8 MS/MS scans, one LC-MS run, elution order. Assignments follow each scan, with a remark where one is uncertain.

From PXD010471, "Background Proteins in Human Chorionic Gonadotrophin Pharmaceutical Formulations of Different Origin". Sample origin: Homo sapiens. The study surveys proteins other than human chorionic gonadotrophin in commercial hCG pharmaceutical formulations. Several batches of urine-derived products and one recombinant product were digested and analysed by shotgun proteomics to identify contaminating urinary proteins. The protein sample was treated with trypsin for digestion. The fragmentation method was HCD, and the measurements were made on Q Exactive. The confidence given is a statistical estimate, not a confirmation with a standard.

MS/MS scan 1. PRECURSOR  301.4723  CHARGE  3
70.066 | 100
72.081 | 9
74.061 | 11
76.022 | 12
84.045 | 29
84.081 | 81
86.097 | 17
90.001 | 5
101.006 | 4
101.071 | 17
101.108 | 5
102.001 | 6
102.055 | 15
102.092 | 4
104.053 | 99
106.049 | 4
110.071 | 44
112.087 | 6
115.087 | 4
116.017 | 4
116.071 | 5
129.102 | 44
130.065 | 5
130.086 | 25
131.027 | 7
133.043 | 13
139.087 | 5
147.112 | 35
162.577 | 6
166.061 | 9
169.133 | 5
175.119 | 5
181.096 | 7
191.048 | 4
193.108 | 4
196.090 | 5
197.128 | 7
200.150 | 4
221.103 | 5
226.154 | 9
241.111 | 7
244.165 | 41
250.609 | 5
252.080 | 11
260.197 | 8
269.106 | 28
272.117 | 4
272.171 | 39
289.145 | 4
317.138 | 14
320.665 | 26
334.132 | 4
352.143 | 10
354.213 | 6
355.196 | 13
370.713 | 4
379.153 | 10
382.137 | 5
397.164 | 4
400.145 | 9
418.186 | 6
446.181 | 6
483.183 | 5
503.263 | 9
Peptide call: MMHMQPK
Estimated probability: 95%
Annotated peaks:
mz,ion
70.066,P immonium
74.061,y1^2
84.045,Q-17 immonium
84.081,K-17 immonium
101.071,Q immonium
101.108,K immonium
104.053,M immonium
110.071,H immonium
129.102,y1-18
130.086,y1-17
147.112,y1
226.154,y2-18
241.111,internal MH-28
244.165,y2
269.106,internal MH
320.665,y5^2
354.213,y3-18
355.196,y3-17
382.137,b3-18
397.164,internal HMQ
400.145,b3
503.263,y4

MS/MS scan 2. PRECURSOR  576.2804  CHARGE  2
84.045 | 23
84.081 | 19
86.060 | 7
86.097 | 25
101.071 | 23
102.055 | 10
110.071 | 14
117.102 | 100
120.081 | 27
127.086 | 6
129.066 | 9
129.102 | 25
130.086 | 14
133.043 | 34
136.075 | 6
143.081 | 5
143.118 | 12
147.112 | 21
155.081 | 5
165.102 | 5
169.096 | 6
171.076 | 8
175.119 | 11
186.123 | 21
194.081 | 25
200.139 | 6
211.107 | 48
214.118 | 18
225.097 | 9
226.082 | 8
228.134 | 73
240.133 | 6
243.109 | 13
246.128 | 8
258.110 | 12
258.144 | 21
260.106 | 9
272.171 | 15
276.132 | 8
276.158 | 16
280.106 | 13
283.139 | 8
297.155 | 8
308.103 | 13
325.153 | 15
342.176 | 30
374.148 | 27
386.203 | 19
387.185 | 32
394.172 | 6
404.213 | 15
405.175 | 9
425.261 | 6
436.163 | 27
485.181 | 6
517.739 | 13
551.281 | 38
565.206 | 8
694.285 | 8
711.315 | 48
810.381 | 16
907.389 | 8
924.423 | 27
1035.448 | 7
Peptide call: VQNVC[Carbamidomethyl]FQEK
Estimated probability: 99%
Annotated peaks:
mz,ion
84.045,E-18 immonium
84.081,K-17 immonium
101.071,Q immonium
102.055,E immonium
120.081,F immonium
129.102,y1-18
130.086,y1-17
133.043,C(cam) immonium
147.112,y1
186.123,internal NV-28
200.139,a2
211.107,b2-17
214.118,internal NV
228.134,b2
243.109,internal QN
258.110,internal QE
258.144,y2-18
260.106,internal VC[Carbamidomethyl]
276.132,internal FQ
276.158,y2
308.103,internal C[Carbamidomethyl]F
325.153,b3-17
342.176,b3
374.148,internal NVC[Carbamidomethyl]
386.203,y3-18
387.185,y3-17
404.213,y3
405.175,internal FQE
436.163,internal C[Carbamidomethyl]FQ
517.739,y8-18^2
551.281,y4
565.206,internal C[Carbamidomethyl]FQE
694.285,y5-17
711.315,y5
810.381,y6
907.389,y7-17
924.423,y7
1035.448,y8-17

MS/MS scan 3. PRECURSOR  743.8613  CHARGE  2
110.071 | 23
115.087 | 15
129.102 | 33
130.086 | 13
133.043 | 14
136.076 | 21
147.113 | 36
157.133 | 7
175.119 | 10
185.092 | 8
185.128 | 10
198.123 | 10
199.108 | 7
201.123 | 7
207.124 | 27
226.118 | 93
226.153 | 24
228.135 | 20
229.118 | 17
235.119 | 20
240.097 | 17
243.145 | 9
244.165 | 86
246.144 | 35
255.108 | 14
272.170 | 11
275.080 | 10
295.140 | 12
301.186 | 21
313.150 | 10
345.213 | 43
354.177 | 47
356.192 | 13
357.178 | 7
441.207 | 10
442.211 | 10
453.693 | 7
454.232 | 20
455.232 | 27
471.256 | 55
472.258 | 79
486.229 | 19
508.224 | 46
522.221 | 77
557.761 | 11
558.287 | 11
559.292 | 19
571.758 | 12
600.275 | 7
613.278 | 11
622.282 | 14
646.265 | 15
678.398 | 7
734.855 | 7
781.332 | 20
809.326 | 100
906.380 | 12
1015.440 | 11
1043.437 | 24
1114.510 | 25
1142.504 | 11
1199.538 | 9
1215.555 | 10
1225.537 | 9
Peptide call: DRVDCGYPHVTPK
Estimated probability: 99%
Annotated peaks:
mz,ion
110.071,H immonium
129.102,y1-18
130.086,y1-17
136.076,Y immonium
147.113,y1
199.108,internal TP
201.123,internal VT
207.124,internal PH-28
226.153,y2-18
235.119,internal PH
244.165,y2
255.108,b2-17
345.213,y3
354.177,b3-17
453.693,b8^2
486.229,b4
522.221,b9^2
571.758,b10^2
613.278,b11-18^2
622.282,b11^2
646.265,b6
678.398,y6
734.855,precursor-18^2
781.332,a7
809.326,b7
906.380,b8
1015.440,a9
1043.437,b9
1114.510,a10
1142.504,b10
1225.537,b11-18

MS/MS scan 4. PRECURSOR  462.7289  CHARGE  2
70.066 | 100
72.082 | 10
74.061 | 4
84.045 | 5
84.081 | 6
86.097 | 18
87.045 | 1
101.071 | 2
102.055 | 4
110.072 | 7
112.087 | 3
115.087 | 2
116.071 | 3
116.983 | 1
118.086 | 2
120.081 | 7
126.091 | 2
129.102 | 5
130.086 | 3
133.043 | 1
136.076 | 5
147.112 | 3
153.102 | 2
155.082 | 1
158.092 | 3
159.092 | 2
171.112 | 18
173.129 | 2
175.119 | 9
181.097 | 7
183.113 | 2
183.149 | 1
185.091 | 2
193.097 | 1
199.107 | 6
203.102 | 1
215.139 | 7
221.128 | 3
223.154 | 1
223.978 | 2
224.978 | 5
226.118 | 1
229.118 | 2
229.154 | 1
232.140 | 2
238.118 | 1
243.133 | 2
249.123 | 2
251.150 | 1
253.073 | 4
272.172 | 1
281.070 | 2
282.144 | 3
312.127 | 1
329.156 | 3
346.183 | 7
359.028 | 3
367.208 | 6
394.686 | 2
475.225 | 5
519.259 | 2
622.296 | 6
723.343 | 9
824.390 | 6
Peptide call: no confident match

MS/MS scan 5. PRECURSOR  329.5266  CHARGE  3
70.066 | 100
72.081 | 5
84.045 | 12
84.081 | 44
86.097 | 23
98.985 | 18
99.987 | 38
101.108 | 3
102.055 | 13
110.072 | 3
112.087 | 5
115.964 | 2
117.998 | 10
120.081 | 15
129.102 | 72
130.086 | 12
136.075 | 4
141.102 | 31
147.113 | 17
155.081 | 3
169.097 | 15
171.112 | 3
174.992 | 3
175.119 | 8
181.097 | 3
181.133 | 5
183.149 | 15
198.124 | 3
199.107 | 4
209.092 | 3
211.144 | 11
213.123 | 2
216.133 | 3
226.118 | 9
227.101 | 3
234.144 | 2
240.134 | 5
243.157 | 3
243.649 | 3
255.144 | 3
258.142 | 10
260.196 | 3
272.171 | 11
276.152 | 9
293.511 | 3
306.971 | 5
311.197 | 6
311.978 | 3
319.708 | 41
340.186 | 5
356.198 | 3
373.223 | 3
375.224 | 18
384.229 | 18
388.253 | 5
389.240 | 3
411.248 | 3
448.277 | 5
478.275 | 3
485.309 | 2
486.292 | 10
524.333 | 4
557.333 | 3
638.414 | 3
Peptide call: KFPEPGAIK
Estimated probability: 60%
Annotated peaks:
mz,ion
70.066,P immonium
84.045,E-18 immonium
84.081,K-17 immonium
86.097,L/I immonium
101.108,a1
102.055,E immonium
120.081,F immonium
129.102,y1-18
130.086,y1-17
147.113,y1
226.118,internal PGA
243.157,y5^2
260.196,y2
356.198,b3-17
373.223,b3
388.253,y4
485.309,y5

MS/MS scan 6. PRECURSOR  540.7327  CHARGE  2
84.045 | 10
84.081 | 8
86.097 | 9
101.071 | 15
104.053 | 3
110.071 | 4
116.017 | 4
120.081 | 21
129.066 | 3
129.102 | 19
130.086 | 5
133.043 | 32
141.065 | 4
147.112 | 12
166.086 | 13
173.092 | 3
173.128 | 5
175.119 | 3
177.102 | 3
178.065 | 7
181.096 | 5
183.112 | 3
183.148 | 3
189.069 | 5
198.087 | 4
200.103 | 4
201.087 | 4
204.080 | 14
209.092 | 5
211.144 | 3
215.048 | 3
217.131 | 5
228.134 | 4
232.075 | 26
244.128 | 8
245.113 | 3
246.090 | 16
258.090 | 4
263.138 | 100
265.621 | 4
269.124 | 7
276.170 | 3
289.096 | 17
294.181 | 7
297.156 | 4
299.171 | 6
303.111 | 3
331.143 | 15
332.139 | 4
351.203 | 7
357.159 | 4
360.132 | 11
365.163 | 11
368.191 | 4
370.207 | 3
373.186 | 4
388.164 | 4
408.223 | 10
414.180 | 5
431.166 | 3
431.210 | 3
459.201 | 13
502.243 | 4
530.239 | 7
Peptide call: C[Carbamidomethyl]AVGAAC[Carbamidomethyl]QPF
Estimated probability: 99%
Annotated peaks:
mz,ion
84.045,Q-17 immonium
101.071,Q immonium
120.081,F immonium
129.066,internal GA
133.043,a1
166.086,y1
200.103,internal GAA
204.080,a2
228.134,internal AVG
232.075,b2
263.138,y2
289.096,internal C[Carbamidomethyl]Q
299.171,internal AVGA
303.111,internal AAC[Carbamidomethyl]
331.143,b3
360.132,internal AC[Carbamidomethyl]Q
373.186,y3-18
388.164,b4
431.166,internal AAC[Carbamidomethyl]Q
459.201,b5
502.243,a6
530.239,b6

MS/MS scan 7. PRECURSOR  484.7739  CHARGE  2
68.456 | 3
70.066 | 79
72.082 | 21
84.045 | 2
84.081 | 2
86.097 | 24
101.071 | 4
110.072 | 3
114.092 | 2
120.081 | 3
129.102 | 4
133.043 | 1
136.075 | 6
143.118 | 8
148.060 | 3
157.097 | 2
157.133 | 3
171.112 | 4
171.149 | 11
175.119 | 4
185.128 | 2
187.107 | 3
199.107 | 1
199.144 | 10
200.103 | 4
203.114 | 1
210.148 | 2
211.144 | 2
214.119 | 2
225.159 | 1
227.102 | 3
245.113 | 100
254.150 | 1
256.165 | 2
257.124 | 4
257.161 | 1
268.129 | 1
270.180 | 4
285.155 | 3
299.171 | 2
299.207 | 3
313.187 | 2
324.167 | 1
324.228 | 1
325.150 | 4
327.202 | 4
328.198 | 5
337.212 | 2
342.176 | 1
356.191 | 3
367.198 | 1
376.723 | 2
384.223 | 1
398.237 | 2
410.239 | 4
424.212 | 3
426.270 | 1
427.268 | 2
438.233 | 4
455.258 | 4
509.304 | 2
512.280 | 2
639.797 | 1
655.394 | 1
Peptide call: VVAQGVGIPE
Estimated probability: 98%
Annotated peaks:
mz,ion
70.066,P immonium
72.082,V immonium
84.045,E-18 immonium
86.097,L/I immonium
101.071,Q immonium
129.102,internal GV-28
143.118,internal VA-28
148.060,y1
157.097,internal GV
171.112,internal VA
171.149,a2
199.144,b2
200.103,internal AQ
211.144,internal IP
214.119,internal GVG
227.102,y2-18
245.113,y2
257.124,internal AQG
270.180,b3
285.155,internal QGV
299.171,internal VAQ
327.202,internal GVGI
342.176,internal QGVG
356.191,internal VAQG
398.237,b4
427.268,a5
438.233,b5-17
455.258,b5

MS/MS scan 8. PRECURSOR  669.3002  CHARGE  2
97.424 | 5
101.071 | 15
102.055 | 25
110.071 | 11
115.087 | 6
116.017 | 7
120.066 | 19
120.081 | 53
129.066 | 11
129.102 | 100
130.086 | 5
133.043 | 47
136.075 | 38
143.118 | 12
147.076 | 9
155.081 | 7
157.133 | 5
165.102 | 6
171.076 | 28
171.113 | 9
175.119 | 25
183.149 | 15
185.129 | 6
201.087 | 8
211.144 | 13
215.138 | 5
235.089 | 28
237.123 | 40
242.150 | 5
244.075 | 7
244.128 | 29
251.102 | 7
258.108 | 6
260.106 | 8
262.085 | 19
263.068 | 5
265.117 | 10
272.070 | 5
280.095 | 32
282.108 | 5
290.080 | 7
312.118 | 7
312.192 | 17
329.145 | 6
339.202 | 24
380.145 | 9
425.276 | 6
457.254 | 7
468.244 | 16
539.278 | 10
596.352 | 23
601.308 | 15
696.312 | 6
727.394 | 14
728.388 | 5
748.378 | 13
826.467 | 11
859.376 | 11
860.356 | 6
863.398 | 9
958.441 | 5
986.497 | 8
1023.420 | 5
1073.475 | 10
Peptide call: TYDVYC[Carbamidomethyl]FVDR
Estimated probability: 75%
Annotated peaks:
mz,ion
120.081,F immonium
133.043,C(cam) immonium
136.075,Y immonium
175.119,y1
237.123,a2
265.117,b2
380.145,b3
696.312,y5
859.376,y6
958.441,y7
1073.475,y8